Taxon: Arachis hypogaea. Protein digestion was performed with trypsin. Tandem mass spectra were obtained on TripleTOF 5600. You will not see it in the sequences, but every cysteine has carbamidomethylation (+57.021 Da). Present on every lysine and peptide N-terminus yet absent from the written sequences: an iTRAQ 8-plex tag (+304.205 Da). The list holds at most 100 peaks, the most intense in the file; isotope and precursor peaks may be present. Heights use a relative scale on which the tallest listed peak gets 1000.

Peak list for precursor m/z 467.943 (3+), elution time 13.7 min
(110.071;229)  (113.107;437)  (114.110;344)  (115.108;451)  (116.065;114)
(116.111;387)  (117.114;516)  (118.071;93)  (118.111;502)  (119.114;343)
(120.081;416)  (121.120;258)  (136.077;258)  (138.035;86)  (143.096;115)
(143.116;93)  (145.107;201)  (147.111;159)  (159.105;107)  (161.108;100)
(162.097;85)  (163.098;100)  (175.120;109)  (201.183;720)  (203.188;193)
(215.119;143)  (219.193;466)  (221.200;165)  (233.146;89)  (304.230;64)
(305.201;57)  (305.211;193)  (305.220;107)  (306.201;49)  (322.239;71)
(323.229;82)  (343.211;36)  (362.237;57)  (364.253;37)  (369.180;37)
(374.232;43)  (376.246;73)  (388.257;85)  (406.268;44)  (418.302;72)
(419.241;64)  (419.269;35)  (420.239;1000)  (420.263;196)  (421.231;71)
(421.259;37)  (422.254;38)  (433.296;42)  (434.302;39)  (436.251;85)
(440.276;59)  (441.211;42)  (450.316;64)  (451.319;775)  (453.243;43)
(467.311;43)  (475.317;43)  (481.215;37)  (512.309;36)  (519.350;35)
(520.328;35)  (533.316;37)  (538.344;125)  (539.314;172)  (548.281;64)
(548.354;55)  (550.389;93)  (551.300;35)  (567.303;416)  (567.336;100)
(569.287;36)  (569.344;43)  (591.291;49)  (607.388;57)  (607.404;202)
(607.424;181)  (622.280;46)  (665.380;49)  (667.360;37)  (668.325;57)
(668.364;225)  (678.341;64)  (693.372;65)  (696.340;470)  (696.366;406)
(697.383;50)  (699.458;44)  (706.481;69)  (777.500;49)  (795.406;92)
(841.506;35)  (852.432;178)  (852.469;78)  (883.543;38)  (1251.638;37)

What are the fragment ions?
451.319 y1 +K, 550.389 y2 +V, 607.404 y3 +G, 706.481 y4 +V, 420.239 b1 +D, 567.303 b2 +F, 696.340 b3 +E, 795.406 b4 +V, 852.432 b5 +G, 678.341 b3-H2O, 539.314 a2, 668.364 a3, 305.211 intact tag, 113.107 reporter ion, 114.110 reporter ion, 115.108 reporter ion, 116.111 reporter ion, 117.114 reporter ion, 118.111 reporter ion, 119.114 reporter ion, 121.120 reporter ion

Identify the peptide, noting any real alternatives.
#1 DFEVGVK (prob. 0.99)